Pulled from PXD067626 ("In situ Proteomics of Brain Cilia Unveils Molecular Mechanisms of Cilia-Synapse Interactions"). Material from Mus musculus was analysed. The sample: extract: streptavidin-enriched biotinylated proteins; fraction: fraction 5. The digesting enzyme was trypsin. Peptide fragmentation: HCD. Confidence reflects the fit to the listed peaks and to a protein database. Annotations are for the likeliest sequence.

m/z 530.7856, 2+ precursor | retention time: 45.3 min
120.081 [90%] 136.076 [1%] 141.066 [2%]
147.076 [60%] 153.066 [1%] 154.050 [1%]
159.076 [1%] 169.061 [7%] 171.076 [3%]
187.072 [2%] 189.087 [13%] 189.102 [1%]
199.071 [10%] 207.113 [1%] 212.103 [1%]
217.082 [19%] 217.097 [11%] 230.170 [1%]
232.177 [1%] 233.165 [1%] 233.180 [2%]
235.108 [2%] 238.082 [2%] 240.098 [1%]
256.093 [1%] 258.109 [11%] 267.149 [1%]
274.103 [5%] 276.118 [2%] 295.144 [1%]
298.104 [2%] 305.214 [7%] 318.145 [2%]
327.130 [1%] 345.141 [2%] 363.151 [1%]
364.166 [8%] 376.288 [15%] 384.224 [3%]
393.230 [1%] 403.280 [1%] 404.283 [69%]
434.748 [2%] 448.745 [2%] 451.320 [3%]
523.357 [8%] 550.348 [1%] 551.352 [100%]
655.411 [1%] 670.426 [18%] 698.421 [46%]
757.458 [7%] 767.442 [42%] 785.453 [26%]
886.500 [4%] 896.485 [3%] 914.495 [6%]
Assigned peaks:
147.076 → y2
276.118 → y3
363.151 → y4
404.283 → b1
551.352 → b2
698.421 → b3
785.453 → b4
914.495 → b5
258.109 → y3-H2O
345.141 → y4-H2O
767.442 → b4-H2O
896.485 → b5-H2O
376.288 → a1
523.357 → a2
670.426 → a3
757.458 → a4
886.500 → a5
159.076 → int. EG-CO
169.061 → int. EG-H2O
187.072 → int. EG
189.087 → int. SE-CO
199.071 → int. SE-H2O
207.113 → int. FS-CO
217.082 → int. SE
217.097 → int. FS-H2O
235.108 → int. FS
256.093 → int. SEG-H2O
267.149 → int. FF-CO
274.103 → int. SEG
295.144 → int. FF
120.081 → immonium F
305.214 → whole tag
Suggested sequence: (tmtpro)-VFFSEGA
Estimated confidence: highly likely
Mods: a TMTpro tag on the N-terminus
Elemental formula: C44[13C]7H74N8[15N]2O14
Theoretical neutral mass: 1059.5562 Da
Precursor mass error: +0.5 ppm
Backbone bonds with an ion: 5 of 6
From protein: Methylcrotonoyl-CoA carboxylase subunit alpha, mitochondrial (Mccc1, Q99MR8)
Residues: 693-699
Protein's organism: Mus musculus
Observed mass: 1059.557 Da
Cleavage: one end was not made by the enzyme